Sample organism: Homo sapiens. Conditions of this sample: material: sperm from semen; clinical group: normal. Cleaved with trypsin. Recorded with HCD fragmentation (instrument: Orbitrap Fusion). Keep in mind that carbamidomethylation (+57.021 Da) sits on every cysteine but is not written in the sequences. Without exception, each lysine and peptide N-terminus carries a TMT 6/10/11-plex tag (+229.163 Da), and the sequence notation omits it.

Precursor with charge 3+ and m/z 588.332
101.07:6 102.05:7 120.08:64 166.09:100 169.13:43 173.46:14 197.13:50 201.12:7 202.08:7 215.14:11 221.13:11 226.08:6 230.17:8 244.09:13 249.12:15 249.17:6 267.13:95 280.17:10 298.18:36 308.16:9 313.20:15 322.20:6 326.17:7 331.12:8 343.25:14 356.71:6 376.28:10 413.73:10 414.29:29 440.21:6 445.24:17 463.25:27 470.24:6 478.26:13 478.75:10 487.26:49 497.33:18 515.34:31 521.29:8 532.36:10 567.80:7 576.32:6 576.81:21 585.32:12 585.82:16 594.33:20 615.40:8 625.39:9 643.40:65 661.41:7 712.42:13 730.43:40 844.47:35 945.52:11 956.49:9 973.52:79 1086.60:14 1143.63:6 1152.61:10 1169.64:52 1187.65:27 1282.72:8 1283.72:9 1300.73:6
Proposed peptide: LATQSNEITIPVTF
Match confidence: very high, 99%
Modified residues: only the fixed ones
Chemical formula: C77[13C]4H132N17[15N]O25
Calculated monoisotopic mass: 1761.9716 Da
Share of listed intensity explained: 77%
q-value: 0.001
From protein: Heat shock protein beta-1 (HSPB1, P04792)
Position in protein: 172-185
Assigned peaks: {"101.07": "Imm-Q", "102.05": "Imm-E", "120.08": "Imm-F", "166.09": "y(1)", "169.13": "internal PV-CO", "197.13": "internal PV", "201.12": "internal VT", "202.08": "internal SN", "215.14": "internal IT", "226.08": "internal NE-H2O", "230.17": "cleaved tag", "244.09": "internal NE", "249.12": "y(2)-H2O", "267.13": "y(2)", "280.17": "internal PVT-H2O", "298.18": "internal PVT", "331.12": "internal SNE", "343.25": "b(1)", "414.29": "b(2)", "445.24": "y(4)-H2O", "463.25": "y(4)", "497.33": "b(3)-H2O", "515.34": "b(3)", "615.40": "a(4)", "625.39": "b(4)-H2O", "643.40": "b(4)", "712.42": "b(5)-H2O", "730.43": "b(5)", "844.47": "b(6)", "945.52": "a(7)", "956.49": "b(7)-NH3", "973.52": "b(7)", "1086.60": "b(8)", "1169.64": "b(9)-H2O", "1187.65": "b(9)", "1282.72": "b(10)-H2O", "1283.72": "b(10)-H2O iso1", "1300.73": "b(10)"}